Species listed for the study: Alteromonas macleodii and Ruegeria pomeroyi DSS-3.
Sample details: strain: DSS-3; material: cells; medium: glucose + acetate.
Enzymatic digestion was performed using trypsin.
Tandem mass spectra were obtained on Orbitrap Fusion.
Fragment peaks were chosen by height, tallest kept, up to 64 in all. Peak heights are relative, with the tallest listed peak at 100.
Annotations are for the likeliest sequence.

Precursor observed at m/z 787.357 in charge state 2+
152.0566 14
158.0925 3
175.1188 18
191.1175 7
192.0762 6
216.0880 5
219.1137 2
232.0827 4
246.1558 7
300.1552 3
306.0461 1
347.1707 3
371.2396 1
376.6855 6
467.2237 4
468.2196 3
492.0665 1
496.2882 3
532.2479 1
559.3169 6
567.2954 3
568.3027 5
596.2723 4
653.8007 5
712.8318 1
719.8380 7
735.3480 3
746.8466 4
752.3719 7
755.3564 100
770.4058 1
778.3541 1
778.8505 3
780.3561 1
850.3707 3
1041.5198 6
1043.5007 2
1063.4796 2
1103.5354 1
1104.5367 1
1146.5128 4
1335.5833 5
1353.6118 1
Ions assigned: {"precursor-CH4SO 2+": 755.3564, "y1": 175.1188, "a2": 191.1175, "y5": 752.3719, "y4": 596.2723, "y3": 467.2237, "y6-NH3": 850.3707, "precursor-NH3 2+": 778.8505, "b3": 347.1707, "y1-NH3": 158.0925, "y5-NH3": 735.3480, "b2": 219.1137, "y8-NH3": 1063.4796, "precursor-H2O 2+": 778.3541, "y8-NH3 2+": 532.2479}
Putative peptide: AFQM[Oxidation]NVDREYER (confident, 99%)
Chemical formula: C66H100N20O23S
Explained intensity: 60%
Backbone bonds with an ion: 6 of 11
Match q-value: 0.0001
From protein: Aconitate hydratase (acnA, Q5LR20)
Position in protein: 147-158
Precursor neutral mass: 1572.699 Da
Residues the ladder does not order: A1-F2, M4-D7, Y10-E11